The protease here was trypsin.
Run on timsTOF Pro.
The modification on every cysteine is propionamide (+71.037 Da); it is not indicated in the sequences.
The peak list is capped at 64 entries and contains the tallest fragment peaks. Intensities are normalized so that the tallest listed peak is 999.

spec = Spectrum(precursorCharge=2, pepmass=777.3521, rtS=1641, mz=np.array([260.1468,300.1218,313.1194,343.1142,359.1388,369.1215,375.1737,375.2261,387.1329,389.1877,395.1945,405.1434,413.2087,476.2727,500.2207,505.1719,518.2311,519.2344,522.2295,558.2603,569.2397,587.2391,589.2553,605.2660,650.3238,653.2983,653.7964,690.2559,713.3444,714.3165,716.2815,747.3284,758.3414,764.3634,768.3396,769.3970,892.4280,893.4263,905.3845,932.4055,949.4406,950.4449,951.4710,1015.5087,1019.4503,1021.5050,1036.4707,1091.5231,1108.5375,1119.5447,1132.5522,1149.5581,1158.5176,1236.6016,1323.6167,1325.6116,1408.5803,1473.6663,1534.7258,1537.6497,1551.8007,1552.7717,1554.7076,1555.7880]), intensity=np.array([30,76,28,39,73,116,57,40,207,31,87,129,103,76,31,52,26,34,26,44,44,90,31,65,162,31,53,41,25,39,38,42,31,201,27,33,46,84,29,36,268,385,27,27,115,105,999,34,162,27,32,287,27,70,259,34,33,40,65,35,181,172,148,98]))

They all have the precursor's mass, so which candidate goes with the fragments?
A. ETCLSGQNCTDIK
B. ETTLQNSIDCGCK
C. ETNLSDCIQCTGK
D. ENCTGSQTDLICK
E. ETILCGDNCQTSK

Answer: A, ETCLSGQNCTDIK.

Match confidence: almost certain, 99%
Fragment annotation:
375.1737	CLS internal
375.2261	y3
387.1329	b3-H2O
389.1877	TCL internal
405.1434	b3
476.2727	y4
500.2207	b4-H2O
505.1719	NCTD internal
518.2311	b4
587.2391	b5-H2O
605.2660	b5
650.3238	y5
653.2983	y11-H2O++
653.7964	y11-NH3++
747.3284	y6-NH3
764.3634	y6
768.3396	prec-H2O++
892.4280	y7
932.4055	y8-NH3
949.4406	y8
1019.4503	y9-NH3
1036.4707	y9
1132.5522	y10-NH3
1149.5581	y10
1323.6167	y11